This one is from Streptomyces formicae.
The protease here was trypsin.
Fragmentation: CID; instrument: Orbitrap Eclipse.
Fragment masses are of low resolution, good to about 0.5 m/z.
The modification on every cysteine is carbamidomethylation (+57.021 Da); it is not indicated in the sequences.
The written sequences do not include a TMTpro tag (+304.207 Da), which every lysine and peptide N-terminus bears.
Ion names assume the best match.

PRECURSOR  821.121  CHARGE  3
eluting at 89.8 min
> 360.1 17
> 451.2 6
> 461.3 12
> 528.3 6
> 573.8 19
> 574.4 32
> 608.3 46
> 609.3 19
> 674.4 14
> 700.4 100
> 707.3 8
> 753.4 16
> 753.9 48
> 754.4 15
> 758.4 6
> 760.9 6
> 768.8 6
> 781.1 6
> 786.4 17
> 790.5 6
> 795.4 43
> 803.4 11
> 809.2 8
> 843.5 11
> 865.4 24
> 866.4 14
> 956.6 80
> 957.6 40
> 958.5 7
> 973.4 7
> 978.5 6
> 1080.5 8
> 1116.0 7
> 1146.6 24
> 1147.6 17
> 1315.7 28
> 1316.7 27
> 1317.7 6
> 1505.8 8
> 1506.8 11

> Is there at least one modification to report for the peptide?
No modification to report.

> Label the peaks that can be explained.
956.6 -> b7, 753.9 -> y15++, 608.3 -> y6, 957.6 -> b7 13C, 1315.7 -> b10, 1316.7 -> b10 13C, 865.4 -> y9, 1146.6 -> y12, 573.8 -> y12++, 609.3 -> y6 13C, 1147.6 -> y12 13C, 786.4 -> b5, 866.4 -> y9 13C, 461.3 -> b2, 843.5 -> b6, 1505.8 -> y15, 707.3 -> y7, 1080.5 -> b19++, 1116.0 -> b20++, 758.4 -> a5, 978.5 -> y10

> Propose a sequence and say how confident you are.
GVPLDGLPFDPALGTVPHAAGR (prob. 0.99)

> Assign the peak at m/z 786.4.
Ion: b5. m/z: 786.4. Corresponds to the first 5 residues (GVPLD), charge 1+.

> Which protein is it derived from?
ferredoxin--NADP(+) reductase (KY5_0953, A0A291Q2J9), residues 326 to 347.

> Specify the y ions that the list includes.
y6, y7, y9, y10, y12 and y15.

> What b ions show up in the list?
b2, b5, b6, b7, b10, b19 and b20.